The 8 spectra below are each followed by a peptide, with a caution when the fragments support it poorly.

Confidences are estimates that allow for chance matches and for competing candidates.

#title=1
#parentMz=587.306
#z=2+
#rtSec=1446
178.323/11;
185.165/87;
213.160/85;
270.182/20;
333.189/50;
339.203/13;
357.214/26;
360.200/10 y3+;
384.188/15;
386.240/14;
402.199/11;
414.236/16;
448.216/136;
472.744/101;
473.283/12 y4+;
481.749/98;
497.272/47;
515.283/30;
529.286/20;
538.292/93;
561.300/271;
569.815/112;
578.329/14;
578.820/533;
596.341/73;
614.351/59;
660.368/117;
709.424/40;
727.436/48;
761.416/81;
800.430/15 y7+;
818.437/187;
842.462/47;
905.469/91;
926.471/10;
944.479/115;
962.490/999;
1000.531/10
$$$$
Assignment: MELQQAIANR
Probability: 90%
PTMs: none; Formula: C48H84N16O16S; Monoisotopic mass: 1172.5972 Da; Share of listed intensity explained: 1%

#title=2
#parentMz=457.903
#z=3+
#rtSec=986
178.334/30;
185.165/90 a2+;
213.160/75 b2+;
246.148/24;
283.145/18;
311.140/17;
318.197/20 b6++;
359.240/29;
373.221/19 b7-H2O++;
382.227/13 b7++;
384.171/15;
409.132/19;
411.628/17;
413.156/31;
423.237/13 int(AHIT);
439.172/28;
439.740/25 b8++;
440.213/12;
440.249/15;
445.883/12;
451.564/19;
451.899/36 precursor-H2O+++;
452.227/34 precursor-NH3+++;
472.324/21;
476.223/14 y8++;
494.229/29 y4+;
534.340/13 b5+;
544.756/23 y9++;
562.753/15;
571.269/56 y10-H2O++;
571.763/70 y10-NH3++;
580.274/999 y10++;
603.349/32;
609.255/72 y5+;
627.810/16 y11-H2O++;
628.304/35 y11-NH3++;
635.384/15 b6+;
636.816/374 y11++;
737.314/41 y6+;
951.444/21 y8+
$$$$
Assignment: VLAHITQDESMK
Probability: 99%
PTMs: none; Formula: C58H98N16O20S; Monoisotopic mass: 1370.6864 Da; Share of listed intensity explained: 86%

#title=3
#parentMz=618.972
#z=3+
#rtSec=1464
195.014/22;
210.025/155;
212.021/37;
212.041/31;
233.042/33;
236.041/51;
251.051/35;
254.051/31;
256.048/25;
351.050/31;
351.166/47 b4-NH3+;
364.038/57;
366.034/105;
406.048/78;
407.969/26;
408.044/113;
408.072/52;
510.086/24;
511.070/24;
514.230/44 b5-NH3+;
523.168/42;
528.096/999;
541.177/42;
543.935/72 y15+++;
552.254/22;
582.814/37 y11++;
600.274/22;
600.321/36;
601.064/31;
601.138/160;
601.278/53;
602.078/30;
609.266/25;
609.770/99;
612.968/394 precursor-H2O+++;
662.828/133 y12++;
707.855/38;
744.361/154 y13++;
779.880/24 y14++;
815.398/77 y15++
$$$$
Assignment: QPAAYC[Carbamidomethyl]GVVGMKPTYGR
Probability: 90%
PTMs: carbamidomethylation on C6; Formula: C81H127N23O23S2; Monoisotopic mass: 1853.8917 Da; Share of listed intensity explained: 28%

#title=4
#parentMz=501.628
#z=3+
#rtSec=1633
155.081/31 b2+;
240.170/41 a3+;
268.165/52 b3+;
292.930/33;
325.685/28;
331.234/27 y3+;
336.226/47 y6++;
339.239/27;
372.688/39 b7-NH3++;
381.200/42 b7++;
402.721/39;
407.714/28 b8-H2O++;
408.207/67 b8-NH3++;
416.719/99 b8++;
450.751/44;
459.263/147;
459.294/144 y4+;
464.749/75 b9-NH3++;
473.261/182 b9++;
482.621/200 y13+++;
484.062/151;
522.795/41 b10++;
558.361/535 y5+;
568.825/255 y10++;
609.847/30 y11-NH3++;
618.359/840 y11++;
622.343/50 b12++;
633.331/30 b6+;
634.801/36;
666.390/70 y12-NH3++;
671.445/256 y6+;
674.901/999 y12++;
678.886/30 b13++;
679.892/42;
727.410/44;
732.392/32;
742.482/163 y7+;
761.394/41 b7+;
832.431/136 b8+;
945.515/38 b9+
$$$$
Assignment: GPIVHEQALVQALK
Probability: 99%
PTMs: none; Formula: C68H115N19O19; Monoisotopic mass: 1501.8617 Da; Share of listed intensity explained: 88%

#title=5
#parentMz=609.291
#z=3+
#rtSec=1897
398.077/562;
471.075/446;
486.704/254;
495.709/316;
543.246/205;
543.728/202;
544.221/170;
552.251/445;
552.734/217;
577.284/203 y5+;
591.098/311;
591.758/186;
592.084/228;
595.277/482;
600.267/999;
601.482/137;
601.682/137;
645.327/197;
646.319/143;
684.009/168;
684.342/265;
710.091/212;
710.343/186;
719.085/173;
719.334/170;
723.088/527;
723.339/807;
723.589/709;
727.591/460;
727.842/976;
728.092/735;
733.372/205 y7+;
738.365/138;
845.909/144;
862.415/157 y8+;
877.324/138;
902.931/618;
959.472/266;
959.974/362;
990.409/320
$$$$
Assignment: IFTNTANAMEGVTDDVK
Probability: 60%

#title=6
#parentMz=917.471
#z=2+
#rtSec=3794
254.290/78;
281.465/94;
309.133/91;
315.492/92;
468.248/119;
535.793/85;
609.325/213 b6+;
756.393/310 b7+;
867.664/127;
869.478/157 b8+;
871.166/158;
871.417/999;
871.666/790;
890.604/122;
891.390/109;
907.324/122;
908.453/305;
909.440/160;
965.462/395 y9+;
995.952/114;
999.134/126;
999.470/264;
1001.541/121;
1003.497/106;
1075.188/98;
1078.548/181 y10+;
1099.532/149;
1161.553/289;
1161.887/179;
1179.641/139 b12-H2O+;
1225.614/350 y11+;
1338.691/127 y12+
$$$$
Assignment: [Gln->pyro-Glu]-QVDGIIFLGGTITEEMK
Probability: 90%
PTMs: cyclisation to pyroglutamate on the N-terminus; Formula: C82H132N18O27S; Monoisotopic mass: 1832.9230 Da; Share of listed intensity explained: 28%

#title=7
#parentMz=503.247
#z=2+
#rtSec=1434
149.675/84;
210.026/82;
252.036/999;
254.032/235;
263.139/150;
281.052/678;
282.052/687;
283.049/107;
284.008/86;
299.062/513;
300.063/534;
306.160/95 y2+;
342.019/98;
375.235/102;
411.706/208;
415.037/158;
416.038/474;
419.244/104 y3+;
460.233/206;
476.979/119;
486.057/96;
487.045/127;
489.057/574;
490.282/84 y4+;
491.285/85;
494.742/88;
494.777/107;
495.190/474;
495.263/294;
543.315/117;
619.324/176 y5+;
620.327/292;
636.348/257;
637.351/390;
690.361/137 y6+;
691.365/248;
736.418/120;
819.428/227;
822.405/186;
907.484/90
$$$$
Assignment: SPMAEAIMR
Probability: 90%
PTMs: none; Formula: C41H72N12O13S2; Monoisotopic mass: 1004.4783 Da; Share of listed intensity explained: 6%

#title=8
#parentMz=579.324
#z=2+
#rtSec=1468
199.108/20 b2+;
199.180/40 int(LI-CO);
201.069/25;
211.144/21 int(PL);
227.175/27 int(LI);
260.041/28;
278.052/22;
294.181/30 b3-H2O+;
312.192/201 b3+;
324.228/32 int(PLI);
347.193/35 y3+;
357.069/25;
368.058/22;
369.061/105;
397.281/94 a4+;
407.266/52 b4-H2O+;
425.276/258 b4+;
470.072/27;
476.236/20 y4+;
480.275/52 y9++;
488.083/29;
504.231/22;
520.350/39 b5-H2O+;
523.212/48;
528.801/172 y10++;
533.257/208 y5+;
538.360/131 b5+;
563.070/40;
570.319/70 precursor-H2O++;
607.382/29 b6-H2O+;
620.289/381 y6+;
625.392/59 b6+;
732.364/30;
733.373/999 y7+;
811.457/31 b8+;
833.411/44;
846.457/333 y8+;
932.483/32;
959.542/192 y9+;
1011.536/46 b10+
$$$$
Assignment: TPLIISGEAEK
Probability: 99%
PTMs: none; Formula: C51H88N12O18; Monoisotopic mass: 1156.6340 Da; Share of listed intensity explained: 88%

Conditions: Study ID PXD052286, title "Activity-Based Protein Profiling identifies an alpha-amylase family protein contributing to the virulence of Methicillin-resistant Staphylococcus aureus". Sample species: Staphylococcus aureus. Sample conditions: strain: USA300 JE2; material: cells; medium: tryptic soy agar with 100 mM MgCl2; time: 24 h growth; extract: streptavidin enrichment of probe-labelled proteins. The peptides result from digestion with trypsin. Fragmentation: CID; instrument: LTQ Orbitrap.